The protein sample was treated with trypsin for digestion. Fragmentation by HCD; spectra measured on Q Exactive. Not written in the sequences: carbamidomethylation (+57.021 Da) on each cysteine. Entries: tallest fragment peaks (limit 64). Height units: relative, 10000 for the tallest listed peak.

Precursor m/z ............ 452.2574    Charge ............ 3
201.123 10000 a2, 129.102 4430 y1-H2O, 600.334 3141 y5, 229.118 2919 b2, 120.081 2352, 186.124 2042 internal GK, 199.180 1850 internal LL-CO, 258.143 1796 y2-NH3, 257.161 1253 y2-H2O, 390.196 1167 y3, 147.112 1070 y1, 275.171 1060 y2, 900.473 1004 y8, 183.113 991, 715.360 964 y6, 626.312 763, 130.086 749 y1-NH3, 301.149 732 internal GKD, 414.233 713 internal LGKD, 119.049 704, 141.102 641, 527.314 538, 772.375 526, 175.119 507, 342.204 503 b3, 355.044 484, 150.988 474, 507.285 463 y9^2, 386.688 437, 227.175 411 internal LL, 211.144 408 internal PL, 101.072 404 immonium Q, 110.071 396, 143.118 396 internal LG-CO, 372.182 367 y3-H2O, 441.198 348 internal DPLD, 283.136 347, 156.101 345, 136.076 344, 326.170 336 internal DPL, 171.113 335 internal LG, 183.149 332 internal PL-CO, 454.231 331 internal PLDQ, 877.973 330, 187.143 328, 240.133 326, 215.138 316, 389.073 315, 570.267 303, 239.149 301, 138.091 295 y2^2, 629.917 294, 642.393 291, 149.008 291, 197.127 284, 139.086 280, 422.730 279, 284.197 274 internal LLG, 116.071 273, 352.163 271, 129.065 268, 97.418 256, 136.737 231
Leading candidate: DLLLGKDPLDQK [0.70]; alternatively DLLLGKDPIDQK [0.25]
Observed mass: 1353.750 Da